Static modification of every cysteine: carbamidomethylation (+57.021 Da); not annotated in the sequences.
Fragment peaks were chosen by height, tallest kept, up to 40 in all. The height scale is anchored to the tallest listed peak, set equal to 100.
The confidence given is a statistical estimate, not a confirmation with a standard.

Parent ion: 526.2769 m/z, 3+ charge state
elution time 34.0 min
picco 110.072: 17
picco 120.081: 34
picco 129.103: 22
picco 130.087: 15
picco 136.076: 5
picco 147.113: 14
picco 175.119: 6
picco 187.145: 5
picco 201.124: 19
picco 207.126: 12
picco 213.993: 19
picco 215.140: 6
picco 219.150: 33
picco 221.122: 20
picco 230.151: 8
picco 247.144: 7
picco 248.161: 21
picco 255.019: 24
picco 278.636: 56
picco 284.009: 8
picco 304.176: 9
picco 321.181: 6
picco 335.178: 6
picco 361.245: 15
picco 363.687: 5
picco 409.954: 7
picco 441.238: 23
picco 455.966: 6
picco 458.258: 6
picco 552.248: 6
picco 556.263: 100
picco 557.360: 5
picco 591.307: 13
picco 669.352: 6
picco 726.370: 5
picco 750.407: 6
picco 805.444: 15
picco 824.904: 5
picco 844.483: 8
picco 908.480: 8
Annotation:
m/z 110.072: Imm-H
m/z 120.081: Imm-F
m/z 129.103: y1-H2O
m/z 130.087: y1-NH3
m/z 147.113: y1
m/z 187.145: internal-IT-CO
m/z 215.140: internal-IT
m/z 221.122: b3++
m/z 230.151: y2-H2O
m/z 248.161: y2
m/z 278.636: b4++
m/z 304.176: b2
m/z 335.178: b5++
m/z 361.245: y3
m/z 363.687: b6++
m/z 441.238: b3
m/z 552.248: b9++
m/z 556.263: b4
m/z 669.352: b5
m/z 726.370: b6
m/z 750.407: y6
m/z 844.483: y8-CH4SO
m/z 908.480: y8
Assignment: RFHDIGTEM[Oxidation]IITK
Est. probability: 0.99
Monoisotopic mass: 1575.8079 Da
Intensity explained: 68%
Cleavages seen: 10 of 12
Neutral mass: 1575.809 Da
Stretches of unproven order: R1-F2, E8-M9

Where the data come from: Source species: Homo sapiens. enzyme=trypsin. Fragmentation = HCD.